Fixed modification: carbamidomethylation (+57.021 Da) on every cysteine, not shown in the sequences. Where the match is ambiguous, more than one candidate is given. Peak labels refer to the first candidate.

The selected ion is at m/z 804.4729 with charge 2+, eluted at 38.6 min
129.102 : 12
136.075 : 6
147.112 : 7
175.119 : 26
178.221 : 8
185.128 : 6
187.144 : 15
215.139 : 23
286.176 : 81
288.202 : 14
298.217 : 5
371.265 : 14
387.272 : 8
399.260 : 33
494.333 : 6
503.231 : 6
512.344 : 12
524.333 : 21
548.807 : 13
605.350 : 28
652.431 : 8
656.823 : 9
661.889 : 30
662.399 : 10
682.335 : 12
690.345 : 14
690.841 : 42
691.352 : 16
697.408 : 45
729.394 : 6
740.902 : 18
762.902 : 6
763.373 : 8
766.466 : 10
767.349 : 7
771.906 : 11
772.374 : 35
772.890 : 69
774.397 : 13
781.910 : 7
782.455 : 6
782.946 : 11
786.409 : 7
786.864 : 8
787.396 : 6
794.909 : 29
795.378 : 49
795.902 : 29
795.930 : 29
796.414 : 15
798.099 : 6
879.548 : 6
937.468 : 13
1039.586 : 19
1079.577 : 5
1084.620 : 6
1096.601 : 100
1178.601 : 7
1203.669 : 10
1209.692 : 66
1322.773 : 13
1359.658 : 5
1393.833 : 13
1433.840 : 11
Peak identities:
- y1 +R, 175.119
- y2 +I, 288.202
- y3 +V, 387.272
- y4 +H, 524.333
- y5 +K, 652.431
- y6 +N, 766.466
- y7 +L, 879.548
- y8 +C, 1039.586
- y9 +G, 1096.601
- y9^2, 548.807
- y10 +L, 1209.692
- y10^2, 605.350
- y11 +I, 1322.773
- y11^2, 661.889
- y12^2 +A, 697.408
- b2 +TL, 215.139
- b3 +A, 286.176
- b4 +I, 399.260
- b5 +L, 512.344
- b7 +GC, 729.394
- b10 +LNK, 1084.620
- b13 +HVI, 1433.840
- y9-NH3, 1079.577
- b5-H2O, 494.333
- b11-H2O, 1203.669
- a2, 187.144
- a4, 371.265
- internal LA, 185.128
Potential peptides:
1. TLAILGCLNKHVIR	near certain
Mods: only the fixed ones
Explained intensity: 53%
Neutral mass: 1606.931 Da

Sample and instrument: Recorded for this sample: run type: standard. MS2 fragmentation method: HCD. Sample: chemically synthesised peptides.